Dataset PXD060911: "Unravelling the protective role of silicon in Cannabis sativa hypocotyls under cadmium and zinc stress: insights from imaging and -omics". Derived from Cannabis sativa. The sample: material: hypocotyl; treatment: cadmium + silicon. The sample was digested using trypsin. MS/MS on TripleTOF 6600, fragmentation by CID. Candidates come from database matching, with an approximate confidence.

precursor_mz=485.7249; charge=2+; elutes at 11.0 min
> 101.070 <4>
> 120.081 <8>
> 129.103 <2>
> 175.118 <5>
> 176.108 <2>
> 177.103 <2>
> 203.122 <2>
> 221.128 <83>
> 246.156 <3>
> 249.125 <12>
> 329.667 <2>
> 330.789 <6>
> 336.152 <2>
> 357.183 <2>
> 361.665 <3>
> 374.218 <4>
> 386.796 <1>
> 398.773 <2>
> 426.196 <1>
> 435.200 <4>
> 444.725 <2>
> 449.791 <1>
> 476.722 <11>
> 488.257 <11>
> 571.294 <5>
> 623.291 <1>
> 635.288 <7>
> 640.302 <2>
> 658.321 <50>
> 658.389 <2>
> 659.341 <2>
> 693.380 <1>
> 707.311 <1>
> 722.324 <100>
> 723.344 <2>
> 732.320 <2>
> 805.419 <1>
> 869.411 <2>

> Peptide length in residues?
A total of 8 residues.

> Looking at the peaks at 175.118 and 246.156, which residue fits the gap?
Observed difference: 71.038. Matching residue: alanine (A). Residue mass: 71.037.

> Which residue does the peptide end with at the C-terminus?
Arginine, R.

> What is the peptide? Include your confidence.
TFSM[+15.9949]NQAR (prob. 0.99)

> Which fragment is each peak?
imm(Q) at 101.070 | imm(F) at 120.081 | y1 at 175.118 | a2 at 221.128 | y2 at 246.156 | b2 at 249.125 | y6-CH4SO²⁺ at 329.667 | b3 at 336.152 | y3-NH3 at 357.183 | y6²⁺ at 361.665 | y3 at 374.218 | y7-H2O²⁺ at 426.196 | y7²⁺ at 435.200 | parent-H2O²⁺ at 476.722 | y4 at 488.257 | y5-CH4SO at 571.294 | y5 at 635.288 | y6-CH4SO at 658.321 | y6 at 722.324

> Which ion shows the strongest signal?
m/z: 722.324 | Ion: y6 | Description: the last 6 residues (SMNQAR), charge 1+

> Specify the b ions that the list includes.
b2 and b3.